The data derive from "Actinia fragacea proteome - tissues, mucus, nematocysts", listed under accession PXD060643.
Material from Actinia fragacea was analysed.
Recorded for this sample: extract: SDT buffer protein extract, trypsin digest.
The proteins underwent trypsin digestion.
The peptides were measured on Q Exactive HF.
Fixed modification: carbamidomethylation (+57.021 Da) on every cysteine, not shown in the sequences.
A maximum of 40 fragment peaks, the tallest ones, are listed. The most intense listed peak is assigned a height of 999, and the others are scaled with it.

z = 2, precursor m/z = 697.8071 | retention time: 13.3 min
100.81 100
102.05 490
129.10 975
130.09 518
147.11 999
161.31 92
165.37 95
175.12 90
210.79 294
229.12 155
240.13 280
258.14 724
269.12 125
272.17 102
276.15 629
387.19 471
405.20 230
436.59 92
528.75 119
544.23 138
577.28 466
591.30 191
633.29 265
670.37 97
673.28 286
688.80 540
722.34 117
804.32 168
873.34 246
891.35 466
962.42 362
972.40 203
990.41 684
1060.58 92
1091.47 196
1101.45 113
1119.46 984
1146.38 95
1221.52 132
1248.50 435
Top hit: EREEEMSVEEK (very strong)
Elemental formula: C55H91N15O25S
Matched intensity: 83%
Bonds covered: 8 of 10
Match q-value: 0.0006
Protein match: Trichohyalin-like isoform X1 (LOC116302387, A0A6P8IMB6)
Order not fixed by the main ion series: R2-E4
Annotation: 102.05 = a1+ | 129.10 = y1-H2O+ | 130.09 = y1-NH3+ | 147.11 = y1+ | 229.12 = int(VE) | 258.14 = y2-H2O+ | 269.12 = b2-NH3+ | 276.15 = y2+ | 387.19 = y3-H2O+ | 405.20 = y3+ | 544.23 = b4+ | 591.30 = y5+ | 633.29 = y10++ | 673.28 = b5+ | 688.80 = p-H2O++ | 722.34 = y6+ | 804.32 = b6+ | 873.34 = b7-H2O+ | 891.35 = b7+ | 962.42 = a8+ | 972.40 = b8-H2O+ | 990.41 = b8+ | 1091.47 = a9+ | 1101.45 = b9-H2O+ | 1119.46 = b9+ | 1248.50 = b10+